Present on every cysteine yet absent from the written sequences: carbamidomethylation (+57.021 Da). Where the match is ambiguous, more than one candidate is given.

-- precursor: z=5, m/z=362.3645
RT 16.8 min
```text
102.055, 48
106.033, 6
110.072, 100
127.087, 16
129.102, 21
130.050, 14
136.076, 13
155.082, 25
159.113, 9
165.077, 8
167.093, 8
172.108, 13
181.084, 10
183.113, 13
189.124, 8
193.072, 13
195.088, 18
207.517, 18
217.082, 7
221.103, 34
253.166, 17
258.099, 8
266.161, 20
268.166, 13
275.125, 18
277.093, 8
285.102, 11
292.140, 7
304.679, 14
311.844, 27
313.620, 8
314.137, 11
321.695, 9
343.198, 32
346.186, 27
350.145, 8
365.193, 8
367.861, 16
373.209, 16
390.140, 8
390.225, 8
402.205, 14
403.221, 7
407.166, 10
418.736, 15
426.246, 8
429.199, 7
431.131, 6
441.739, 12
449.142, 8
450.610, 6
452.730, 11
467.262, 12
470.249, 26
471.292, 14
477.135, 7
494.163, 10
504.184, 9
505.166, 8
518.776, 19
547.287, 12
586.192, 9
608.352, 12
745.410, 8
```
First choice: M(ox)HEGDEGPGHHHKPGLG (probable) or MH(ox)EGDEGPGHHHKPGLG (outside chance)
Too few site-determining ions to place the modification firmly.
Modified residues: oxidation on M1
Formula: C75H110N26O25S
Calculated mass: 1806.7856 Da
Mass error: +0.3 ppm
Share of listed intensity explained: 49%
Cleavages seen: 11 of 16
Protein's organism: Homo sapiens
Measured neutral mass: 1806.786 Da
Termini: one end was not made by the enzyme
Residues the ladder does not order: M1-H2, E3-D5, P14-G15, L16-G17
Labelled peaks under the best match: [(189.124, "y2"), (343.198, "y4"), (471.292, "y5"), (608.352, "y6"), (304.679, "y6++"), (745.410, "y7"), (373.209, "y7++"), (441.739, "y8++"), (470.249, "y9++"), (518.776, "y10++"), (346.186, "y10+++"), (547.287, "y11++"), (365.193, "y11+++"), (285.102, "b2"), (586.192, "b5"), (221.103, "b2-CH4SO"), (350.145, "b3-CH4SO"), (407.166, "b4-CH4SO"), (268.166, "internal PGL"), (292.140, "internal PGH"), (403.221, "internal HHK"), (429.199, "internal PGHH"), (102.055, "imm. E"), (110.072, "imm. H")]

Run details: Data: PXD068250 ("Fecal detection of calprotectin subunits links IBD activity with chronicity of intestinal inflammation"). Sampled organism(s): Homo sapiens. Proteins were subjected to digestion with trypsin. Recorded with HCD fragmentation (instrument: Orbitrap Eclipse).